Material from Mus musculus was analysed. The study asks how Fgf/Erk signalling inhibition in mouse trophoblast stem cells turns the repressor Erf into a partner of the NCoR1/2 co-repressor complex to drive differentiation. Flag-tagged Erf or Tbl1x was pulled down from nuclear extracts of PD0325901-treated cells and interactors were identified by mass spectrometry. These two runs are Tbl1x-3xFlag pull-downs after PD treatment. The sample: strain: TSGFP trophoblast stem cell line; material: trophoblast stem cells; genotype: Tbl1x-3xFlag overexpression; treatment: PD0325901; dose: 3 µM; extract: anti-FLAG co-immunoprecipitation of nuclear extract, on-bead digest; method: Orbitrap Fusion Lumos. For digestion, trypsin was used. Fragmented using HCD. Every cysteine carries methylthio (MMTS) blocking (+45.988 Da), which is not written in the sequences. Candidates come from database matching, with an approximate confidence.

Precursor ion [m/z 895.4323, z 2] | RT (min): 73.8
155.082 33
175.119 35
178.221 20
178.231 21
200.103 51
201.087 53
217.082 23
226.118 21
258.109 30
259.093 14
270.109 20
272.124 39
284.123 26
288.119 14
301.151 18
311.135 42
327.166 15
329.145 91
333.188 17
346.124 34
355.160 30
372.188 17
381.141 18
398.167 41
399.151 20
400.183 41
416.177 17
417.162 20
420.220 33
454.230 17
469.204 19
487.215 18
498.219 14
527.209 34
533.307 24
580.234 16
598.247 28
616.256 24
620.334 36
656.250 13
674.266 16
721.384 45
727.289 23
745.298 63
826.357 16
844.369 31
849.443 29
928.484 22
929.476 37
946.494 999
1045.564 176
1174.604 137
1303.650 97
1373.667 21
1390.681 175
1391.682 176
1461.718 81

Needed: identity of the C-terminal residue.
Arginine, symbol R.

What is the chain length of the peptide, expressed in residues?
It contains 18 residues.

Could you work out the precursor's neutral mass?
First m/z − 1.00728, then × 2: 1788.850 Da.

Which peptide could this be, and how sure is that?
AGAEASEEVPQTSLSSAR, very high

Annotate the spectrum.
y1	175.119
b3	200.103
internal AE	201.087
internal SE	217.082
internal PQ	226.118
internal GAE	258.109
internal EE	259.093
internal EAS-H2O	270.109
internal AEA	272.124
internal EAS	288.119
a4	301.151
b4-H2O	311.135
internal PQT	327.166
b4	329.145
y3	333.188
internal SEE	346.124
a5	372.188
b5	400.183
internal EASE	417.162
y4	420.220
internal EVPQ	454.230
b6-H2O	469.204
b6	487.215
y5	533.307
b7-H2O	598.247
b7	616.256
y6	620.334
y7	721.384
b8-H2O	727.289
b8	745.298
b9-H2O	826.357
b9	844.369
y8	849.443
y9-H2O	928.484
y9-NH3	929.476
y9	946.494
y10	1045.564
y11	1174.604
y12	1303.650
y13-NH3	1373.667
y13	1390.681
y13 isotope	1391.682
y14	1461.718

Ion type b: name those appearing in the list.
b3, b4, b5, b6, b7, b8 and b9.